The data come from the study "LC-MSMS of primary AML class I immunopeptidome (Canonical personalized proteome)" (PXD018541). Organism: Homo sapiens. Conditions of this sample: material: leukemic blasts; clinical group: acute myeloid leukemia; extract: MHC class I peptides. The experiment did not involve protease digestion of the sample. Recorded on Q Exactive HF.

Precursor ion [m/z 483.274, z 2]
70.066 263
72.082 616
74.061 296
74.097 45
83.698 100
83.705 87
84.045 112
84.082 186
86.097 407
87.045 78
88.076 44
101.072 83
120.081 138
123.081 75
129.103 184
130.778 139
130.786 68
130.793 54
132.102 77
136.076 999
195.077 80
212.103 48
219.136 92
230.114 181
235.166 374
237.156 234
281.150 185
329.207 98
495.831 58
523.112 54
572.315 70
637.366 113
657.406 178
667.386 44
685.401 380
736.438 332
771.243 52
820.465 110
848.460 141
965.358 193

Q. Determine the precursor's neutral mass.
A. 964.533 Da, which is the difference m/z − 1.00728 multiplied by 2.

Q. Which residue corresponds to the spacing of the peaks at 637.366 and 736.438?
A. A residue mass of 99.068, that of valine (V), matches the observed gap of 99.072.

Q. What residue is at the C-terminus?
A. Residue: valine (V).

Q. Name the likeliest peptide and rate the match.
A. TQVRSLYV - 99%

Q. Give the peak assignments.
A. 72.082 Imm-V; 74.061 a1; 84.045 Imm-Q-NH3; 86.097 Imm-L/I; 101.072 Imm-Q; 136.076 Imm-Y; 212.103 b2-H2O; 230.114 b2; 281.150 y2; 572.315 b5; 637.366 y5; 657.406 a6; 667.386 b6-H2O; 685.401 b6; 736.438 y6; 820.465 a7; 848.460 b7

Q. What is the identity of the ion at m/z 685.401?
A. m/z 685.401 is due to b6, that is, the first 6 residues (TQVRSL), charge 1+.

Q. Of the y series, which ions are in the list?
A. y2, y5 and y6.